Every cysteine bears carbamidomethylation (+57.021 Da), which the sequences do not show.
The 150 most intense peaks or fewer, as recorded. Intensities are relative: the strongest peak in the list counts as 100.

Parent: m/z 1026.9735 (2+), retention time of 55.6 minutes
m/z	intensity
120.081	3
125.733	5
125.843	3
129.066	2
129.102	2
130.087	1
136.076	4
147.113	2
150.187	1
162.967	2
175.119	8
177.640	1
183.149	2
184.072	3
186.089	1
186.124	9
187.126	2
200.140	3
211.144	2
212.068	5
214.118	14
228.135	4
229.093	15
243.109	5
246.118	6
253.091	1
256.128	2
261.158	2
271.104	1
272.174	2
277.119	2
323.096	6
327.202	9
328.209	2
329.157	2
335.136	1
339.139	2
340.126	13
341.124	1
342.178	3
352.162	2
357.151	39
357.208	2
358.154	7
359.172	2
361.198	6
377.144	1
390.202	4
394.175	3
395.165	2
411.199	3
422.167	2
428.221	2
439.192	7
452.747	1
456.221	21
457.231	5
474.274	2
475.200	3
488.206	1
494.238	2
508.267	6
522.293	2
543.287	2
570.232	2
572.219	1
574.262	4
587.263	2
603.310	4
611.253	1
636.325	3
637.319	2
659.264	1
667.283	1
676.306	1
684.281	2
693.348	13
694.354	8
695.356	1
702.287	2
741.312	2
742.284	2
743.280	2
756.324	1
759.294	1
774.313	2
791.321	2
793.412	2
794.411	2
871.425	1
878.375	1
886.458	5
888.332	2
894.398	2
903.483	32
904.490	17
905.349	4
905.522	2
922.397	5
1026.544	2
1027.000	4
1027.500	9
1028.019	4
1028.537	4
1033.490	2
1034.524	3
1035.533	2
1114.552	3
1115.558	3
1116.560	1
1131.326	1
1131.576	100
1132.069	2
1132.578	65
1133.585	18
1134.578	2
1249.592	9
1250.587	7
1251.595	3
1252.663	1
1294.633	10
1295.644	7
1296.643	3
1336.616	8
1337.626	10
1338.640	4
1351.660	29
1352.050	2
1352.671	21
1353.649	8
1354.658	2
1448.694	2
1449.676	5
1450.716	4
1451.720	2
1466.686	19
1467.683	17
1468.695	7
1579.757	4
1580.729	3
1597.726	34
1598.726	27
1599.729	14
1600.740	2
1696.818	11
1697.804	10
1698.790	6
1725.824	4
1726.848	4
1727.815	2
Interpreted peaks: 120.081 immonium F, 136.076 immonium Y, 175.119 y1, 183.149 internal PI-28, 186.089 internal GQ, 200.140 internal QV-28, 211.144 internal PI, 212.068 b2-17, 228.135 internal QV, 229.093 b2, 243.109 internal NQ, 329.157 a3, 339.139 b3-18, 340.126 b3-17, 342.178 internal NQV, 357.151 b3, 358.154 b3+i, 359.172 internal QVM, 361.198 y2, 439.192 b4-17, 456.221 b4, 508.267 y3, 570.232 b5-17, 587.263 b5, 636.325 y4, 684.281 b6-18, 693.348 y5, 694.354 y5+i, 695.356 y5+2i, 702.287 b6, 742.284 b7-17, 886.458 y7-17, 903.483 y7, 904.490 y7+i, 905.349 b8-17, 1034.524 y8, 1035.533 y8+i, 1114.552 y9-17, 1115.558 y9-17+i, 1116.560 y9-17+2i, 1131.576 y9, 1132.578 y9+i, 1133.585 y9+2i, 1294.633 y10, 1295.644 y10+i, 1296.643 y10+2i, 1351.660 y11, 1352.671 y11+i, 1466.686 y12, 1467.683 y12+i, 1468.695 y12+2i, 1597.726 y13, 1598.726 y13+i, 1599.729 y13+2i, 1600.740 y13+3i
Interpretation: NNQVMDGYPMPIGQFWR (prob. 99%)
Elemental formula: C92H133N25O25S2; Precursor mass error: -1.0 ppm; Share of listed intensity explained: 67%; Backbone bonds with an ion: 14 of 16; Precursor neutral mass: 2051.932 Da; Order not shown by the fragments: P11-I12
Likely also present: NVIFEISPTEEVGDFEVK, 2+, precursor 1026.52. Ions: 147.113 y1, 214.118 b2, 327.202 b3, 474.274 b4, 522.293 y4, 603.310 b5, 637.319 y5, 793.412 y7, 1249.592 y11, 1725.824 y15

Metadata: Sample origin: Homo sapiens. Recorded for this sample: strain: MDA-MB-231; material: cells; health: breast adenocarcinoma; medium: DMEM with 10% fetal bovine serum. Digestion protease: trypsin. Fragmentation: HCD; instrument: Orbitrap Exploris 240.